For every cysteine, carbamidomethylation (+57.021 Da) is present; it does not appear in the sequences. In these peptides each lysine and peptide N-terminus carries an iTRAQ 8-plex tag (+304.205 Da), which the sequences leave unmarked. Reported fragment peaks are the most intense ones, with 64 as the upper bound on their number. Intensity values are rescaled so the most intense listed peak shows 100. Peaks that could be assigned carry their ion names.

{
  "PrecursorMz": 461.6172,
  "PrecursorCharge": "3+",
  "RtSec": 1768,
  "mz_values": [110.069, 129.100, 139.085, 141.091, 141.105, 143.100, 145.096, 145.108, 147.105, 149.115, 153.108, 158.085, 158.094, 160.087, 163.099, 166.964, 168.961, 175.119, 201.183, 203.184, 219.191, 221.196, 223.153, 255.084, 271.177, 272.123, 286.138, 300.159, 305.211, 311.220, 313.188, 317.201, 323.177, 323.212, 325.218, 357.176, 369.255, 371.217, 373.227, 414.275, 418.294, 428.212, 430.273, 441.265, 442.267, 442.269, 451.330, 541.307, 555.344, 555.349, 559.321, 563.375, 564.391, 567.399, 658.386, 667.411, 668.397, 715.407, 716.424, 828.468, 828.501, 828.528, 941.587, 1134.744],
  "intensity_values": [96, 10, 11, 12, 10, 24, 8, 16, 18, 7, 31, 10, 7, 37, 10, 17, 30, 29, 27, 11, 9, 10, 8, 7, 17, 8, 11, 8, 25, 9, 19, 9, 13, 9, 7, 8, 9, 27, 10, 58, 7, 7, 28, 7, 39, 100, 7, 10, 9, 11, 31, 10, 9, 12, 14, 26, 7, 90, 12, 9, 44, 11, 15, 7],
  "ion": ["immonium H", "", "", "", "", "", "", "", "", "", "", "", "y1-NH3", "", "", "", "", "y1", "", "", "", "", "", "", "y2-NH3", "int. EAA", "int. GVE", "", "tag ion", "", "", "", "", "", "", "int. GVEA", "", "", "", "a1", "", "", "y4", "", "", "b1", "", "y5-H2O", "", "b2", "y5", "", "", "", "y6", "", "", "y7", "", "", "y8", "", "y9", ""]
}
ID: HLLGVEAALR
Confidence: 99%
Other possibilities: none in contention
PTMs: only the fixed ones; Formula: C55[13C]7H107N18[15N]O16; Monoisotopic mass: 1381.8348 Da; Error: -3.7 ppm; Explained intensity: 49%; Bond coverage: 7 of 9; Protein's organism: Mus musculus; Measured neutral mass: 1381.830 Da

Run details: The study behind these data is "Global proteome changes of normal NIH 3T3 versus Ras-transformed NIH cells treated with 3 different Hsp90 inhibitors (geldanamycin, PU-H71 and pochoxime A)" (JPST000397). The biological material was derived from Mus musculus. Experimental condition: material: cultured fibroblast cells; time: 24 h treatment; medium: DMEM with 10% fetal bovine serum; mixed in run: normal NIH-3T3 and Ras-transformed NIH-3T3 cells treated with vehicle (DMSO), geldanamycin, PU-H71 or pochoxime A. Digest: trypsin. Instrument | TripleTOF 5600.